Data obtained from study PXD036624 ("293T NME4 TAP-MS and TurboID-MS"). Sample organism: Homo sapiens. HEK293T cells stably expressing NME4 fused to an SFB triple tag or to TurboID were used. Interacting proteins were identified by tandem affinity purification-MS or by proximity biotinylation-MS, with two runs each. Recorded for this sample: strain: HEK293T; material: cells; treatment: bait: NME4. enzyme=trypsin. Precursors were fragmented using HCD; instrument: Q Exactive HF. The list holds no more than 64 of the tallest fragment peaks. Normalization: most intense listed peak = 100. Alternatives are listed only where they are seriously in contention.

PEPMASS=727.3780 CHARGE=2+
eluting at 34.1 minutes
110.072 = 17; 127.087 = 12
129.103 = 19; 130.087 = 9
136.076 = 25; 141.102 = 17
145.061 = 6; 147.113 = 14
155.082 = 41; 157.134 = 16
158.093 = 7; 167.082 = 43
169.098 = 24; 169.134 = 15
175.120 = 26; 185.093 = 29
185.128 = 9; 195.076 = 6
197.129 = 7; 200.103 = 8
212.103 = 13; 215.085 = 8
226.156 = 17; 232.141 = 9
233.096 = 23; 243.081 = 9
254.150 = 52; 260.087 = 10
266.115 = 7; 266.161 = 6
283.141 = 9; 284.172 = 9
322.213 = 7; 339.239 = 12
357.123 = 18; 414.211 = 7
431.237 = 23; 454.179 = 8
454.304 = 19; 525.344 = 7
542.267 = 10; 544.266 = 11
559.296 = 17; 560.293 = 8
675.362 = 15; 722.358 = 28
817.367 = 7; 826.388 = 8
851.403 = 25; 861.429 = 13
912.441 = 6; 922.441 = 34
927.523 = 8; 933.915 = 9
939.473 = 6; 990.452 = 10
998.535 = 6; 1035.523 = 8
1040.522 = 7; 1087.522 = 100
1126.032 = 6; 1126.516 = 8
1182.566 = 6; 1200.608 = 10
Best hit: GPVLPEADQQMLR, probability 0.99
Formula: C62H104N18O20S
Calculated mass: 1452.7395 Da
Matched intensity: 31%
Protein match: Autophagy-related protein 2 homolog B (ATG2B, Q96BY7)
Taxon: Homo sapiens
Order taken from the database: G1-P2, P5-E6, A7-D8, M11-L12
Peak identities: y9 = 1087.522, b3 = 254.150, b2 = 155.082, y1 = 175.120, a3 = 226.156, y5 = 675.362, y7 = 861.429, a2 = 127.087, y9++ = 544.266, y10 = 1200.608, b10 = 1035.523, y1-NH3 = 158.093